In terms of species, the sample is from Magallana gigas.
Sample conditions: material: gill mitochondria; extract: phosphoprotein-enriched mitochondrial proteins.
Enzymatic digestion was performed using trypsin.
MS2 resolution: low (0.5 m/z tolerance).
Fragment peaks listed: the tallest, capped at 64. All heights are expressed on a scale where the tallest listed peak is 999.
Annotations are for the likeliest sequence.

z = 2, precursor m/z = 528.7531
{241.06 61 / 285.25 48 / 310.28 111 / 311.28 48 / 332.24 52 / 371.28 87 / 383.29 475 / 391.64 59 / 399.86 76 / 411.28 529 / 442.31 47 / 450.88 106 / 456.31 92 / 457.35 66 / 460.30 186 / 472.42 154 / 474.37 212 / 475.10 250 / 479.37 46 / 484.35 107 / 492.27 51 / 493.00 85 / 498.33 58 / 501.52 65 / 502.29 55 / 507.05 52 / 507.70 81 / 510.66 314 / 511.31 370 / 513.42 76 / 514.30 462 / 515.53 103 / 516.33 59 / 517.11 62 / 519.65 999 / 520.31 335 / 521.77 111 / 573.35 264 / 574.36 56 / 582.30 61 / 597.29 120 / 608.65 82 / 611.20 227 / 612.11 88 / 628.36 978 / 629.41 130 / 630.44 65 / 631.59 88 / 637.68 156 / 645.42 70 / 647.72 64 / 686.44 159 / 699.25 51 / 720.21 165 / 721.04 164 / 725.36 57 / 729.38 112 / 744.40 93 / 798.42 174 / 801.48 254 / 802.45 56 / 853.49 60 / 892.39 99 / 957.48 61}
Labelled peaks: 310.28: y(2) +YK, 514.30: y(4) +GF, 628.36: y(5) +N, 371.28: y(6)^2 +I, 798.42: y(7) +G, 399.86: y(7)^2, 241.06: b(2)-18, 411.28: b(4)-18, 582.30: b(6)-18, 729.38: b(7)-18, 892.39: b(8)-18, 519.65: prec-18^2, 629.41: y(5) iso1
Possible identities:
- EEGINGFYK [very high, 99%]
PTMs: none
Chemical formula: C48H69N11O16
Monoisotopic mass: 1055.4924 Da
Mass error: -0.7 ppm
Residues the ladder does not order: G6-F7, Y8-K9